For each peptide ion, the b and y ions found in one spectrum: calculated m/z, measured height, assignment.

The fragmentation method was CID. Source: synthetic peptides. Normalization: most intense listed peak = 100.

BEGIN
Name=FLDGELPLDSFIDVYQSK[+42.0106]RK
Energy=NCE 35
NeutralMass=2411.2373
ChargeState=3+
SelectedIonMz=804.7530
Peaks
261.160  4 b2
376.187  3 b3
560.352  1 y4
562.251  7 b5
675.335  13 b6
764.394  2 y12(2+)
772.388  1 b7
869.462  99 y14(2+)
885.472  1 b8
926.004  46 y15(2+)
950.542  1 y7
990.525  9 y16(2+)
1019.036  20 y17(2+)
1076.550  100 y18(2+)
1133.573  2 b19(2+)
END

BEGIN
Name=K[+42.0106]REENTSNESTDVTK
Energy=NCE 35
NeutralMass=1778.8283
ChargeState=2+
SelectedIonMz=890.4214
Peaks
327.214  6 b2
347.229  22 y3
444.215  1 b7(2+)
456.257  6 b3
462.256  11 y4
501.236  2 b8(2+)
563.304  8 y5
565.757  16 b9(2+)
585.299  25 b4
598.276  1 y11(2+)
609.273  4 b10(2+)
650.336  35 y6
659.797  2 b11(2+)
699.342  34 b5
717.311  22 b12(2+)
766.845  7 b13(2+)
779.378  9 y7
800.390  28 b6
805.369  3 y14(2+)
817.369  16 b14(2+)
980.453  11 y9
1001.465  30 b8
1081.501  8 y10
1130.507  73 b9
1195.544  19 y11
1217.539  20 b10
1318.587  18 b11
1324.586  6 y12
1433.614  100 b12
1453.629  6 y13
1532.682  63 b13
1633.730  17 b14
END

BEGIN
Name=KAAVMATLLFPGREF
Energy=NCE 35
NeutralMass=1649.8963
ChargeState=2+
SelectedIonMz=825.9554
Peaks
295.129  2 y2
370.245  2 b4
451.230  2 y3
501.285  3 b5
508.251  2 y4
572.323  6 b6
600.844  2 b12(2+)
605.304  37 y5
641.337  1 y11(2+)
673.370  4 b7
678.895  15 b13(2+)
690.871  4 y12(2+)
726.389  5 y13(2+)
743.416  100 b14(2+)
752.373  33 y6
761.908  3 y14(2+)
786.454  10 b8
865.457  19 y7
899.538  20 b9
978.541  7 y8
1046.607  24 b10
1079.588  12 y9
1143.659  2 b11
1150.625  10 y10
1281.666  11 y11
1356.782  11 b13
1380.734  2 y12
1451.771  3 y13
1522.809  3 y14
END

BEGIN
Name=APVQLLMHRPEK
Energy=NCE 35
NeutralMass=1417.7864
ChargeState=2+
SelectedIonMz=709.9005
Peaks
268.166  5 b3
373.208  38 y3
396.224  15 b4
399.208  5 y6(2+)
445.749  8 b8(2+)
455.750  3 y7(2+)
509.308  21 b5
512.292  8 y8(2+)
523.800  21 b9(2+)
529.309  54 y4
572.326  5 b10(2+)
576.321  36 y9(2+)
622.392  36 b6
625.856  33 y10(2+)
636.848  59 b11(2+)
666.368  100 y5
674.382  62 y11(2+)
753.433  18 b7
797.409  90 y6
890.492  54 b8
910.493  85 y7
1023.577  51 y8
1046.593  97 b9
1151.635  28 y9
1250.704  13 y10
1272.688  5 b11
END

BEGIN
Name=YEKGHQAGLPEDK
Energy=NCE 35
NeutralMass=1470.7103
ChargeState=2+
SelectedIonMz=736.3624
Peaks
262.140  21 y2
293.113  6 b2
391.182  2 y3
421.208  2 b3
436.206  6 b8(2+)
478.230  15 b4
488.235  85 y4
526.262  12 y10(2+)
590.309  60 y11(2+)
605.796  12 b11(2+)
615.289  8 b5
654.831  25 y12(2+)
658.341  33 y6
663.310  48 b12(2+)
729.378  15 y7
814.384  8 b7
857.436  23 y8
871.406  8 b8
984.490  100 b9
994.495  10 y9
1051.517  56 y10
1081.542  10 b10
1210.585  19 b11
1325.612  12 b12
END